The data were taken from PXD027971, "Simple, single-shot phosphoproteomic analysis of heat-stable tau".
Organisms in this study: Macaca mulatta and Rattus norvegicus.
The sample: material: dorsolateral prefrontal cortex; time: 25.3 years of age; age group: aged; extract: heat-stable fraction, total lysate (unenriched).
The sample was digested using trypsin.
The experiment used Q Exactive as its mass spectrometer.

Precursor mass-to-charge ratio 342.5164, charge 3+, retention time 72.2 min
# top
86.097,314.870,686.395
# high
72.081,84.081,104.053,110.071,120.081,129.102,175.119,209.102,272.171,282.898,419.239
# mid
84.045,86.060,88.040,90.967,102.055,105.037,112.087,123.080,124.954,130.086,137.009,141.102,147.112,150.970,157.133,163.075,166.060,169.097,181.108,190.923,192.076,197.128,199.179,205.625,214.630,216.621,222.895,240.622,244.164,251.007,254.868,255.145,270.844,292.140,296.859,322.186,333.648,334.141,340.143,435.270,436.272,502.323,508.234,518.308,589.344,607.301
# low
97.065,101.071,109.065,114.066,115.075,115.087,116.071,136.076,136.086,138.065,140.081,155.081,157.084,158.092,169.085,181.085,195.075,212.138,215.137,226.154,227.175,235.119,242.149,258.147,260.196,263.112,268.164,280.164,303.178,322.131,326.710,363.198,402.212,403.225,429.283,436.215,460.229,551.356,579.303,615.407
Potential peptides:
- MAHPAVFPR [0.99]
PTMs: none
Formula: C47H72N14O10S
Monoisotopic mass: 1024.5277 Da
Explained intensity: 34%
Bond coverage: 6 of 8
Order not shown by the fragments: M1-H3
Matched peaks:
m/z 175.119: y1
m/z 272.171: y2
m/z 419.239: y3
m/z 518.308: y4
m/z 589.344: y5
m/z 686.395: y6
m/z 340.143: b3
m/z 508.234: b5
m/z 607.301: b6
m/z 158.092: y1-NH3
m/z 255.145: y2-NH3
m/z 402.212: y3-NH3
m/z 322.131: b3-H2O
m/z 579.303: a6
m/z 268.164: int(PAV)
m/z 72.081: imm(V)
m/z 104.053: imm(M)
m/z 110.071: imm(H)
m/z 112.087: imm(R-NH3)
m/z 120.081: imm(F)